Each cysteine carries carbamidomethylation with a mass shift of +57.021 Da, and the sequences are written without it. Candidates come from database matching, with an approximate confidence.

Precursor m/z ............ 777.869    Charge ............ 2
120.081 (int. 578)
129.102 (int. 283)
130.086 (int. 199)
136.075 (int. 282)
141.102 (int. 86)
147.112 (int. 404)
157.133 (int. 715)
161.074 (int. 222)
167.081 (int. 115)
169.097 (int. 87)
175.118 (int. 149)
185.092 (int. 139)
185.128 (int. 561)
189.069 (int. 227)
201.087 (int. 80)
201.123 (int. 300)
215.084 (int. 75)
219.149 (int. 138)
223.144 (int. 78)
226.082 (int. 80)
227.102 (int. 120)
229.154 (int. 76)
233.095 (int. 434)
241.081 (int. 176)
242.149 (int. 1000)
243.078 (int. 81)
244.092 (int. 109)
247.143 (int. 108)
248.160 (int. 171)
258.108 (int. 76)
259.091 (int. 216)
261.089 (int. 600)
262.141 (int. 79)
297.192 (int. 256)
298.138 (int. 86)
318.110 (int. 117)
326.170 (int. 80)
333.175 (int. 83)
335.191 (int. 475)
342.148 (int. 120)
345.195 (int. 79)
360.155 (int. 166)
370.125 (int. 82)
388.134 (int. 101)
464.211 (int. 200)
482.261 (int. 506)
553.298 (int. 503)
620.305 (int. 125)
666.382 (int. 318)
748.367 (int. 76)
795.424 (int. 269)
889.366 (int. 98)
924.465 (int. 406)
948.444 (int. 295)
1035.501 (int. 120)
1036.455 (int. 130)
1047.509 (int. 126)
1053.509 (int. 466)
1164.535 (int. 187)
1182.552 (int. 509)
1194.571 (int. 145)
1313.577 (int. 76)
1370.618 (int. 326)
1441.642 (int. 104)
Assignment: LAGMEEEELAFSTK
Confidence: very high
Molecular formula: C67H107N15O25S
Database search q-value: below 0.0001
Protein match: General transcription and DNA repair factor IIH helicase/translocase subunit XPB (Ercc3, P49135)
Residues: 694-707
Taxon: Mus musculus
Observed mass: 1553.723 Da
Order not fixed by the main ion series: none
Marked peaks: imm. F (120.081), y1-H2O (129.102), y1-NH3 (130.086), y1 (147.112), a2 (157.133), internal-GM-CO (161.074), b2 (185.128), internal-GM (189.069), internal-ME-CO (233.095), internal-EE-H2O (241.081), b3 (242.149), internal-ME-H2O (243.078), y2 (248.160), internal-EE (259.091), internal-ME (261.089), internal-GME (318.110), y3 (335.191), internal-EEE-H2O (370.125), internal-EEE (388.134), y4 (482.261), y5 (553.298), y6 (666.382), y7 (795.424), b8 (889.366), y8 (924.465), y9-H2O (1035.501), y9 (1053.509), y10-H2O (1164.535), y10 (1182.552), y12 (1370.618), y13 (1441.642)

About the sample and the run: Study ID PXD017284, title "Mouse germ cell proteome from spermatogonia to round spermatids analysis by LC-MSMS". Species: Mus musculus. Sample conditions: material: male germ cells; time: round spermatids; fraction: fraction 1. Protein digestion was performed with trypsin. Acquisition: HCD on Q Exactive HF.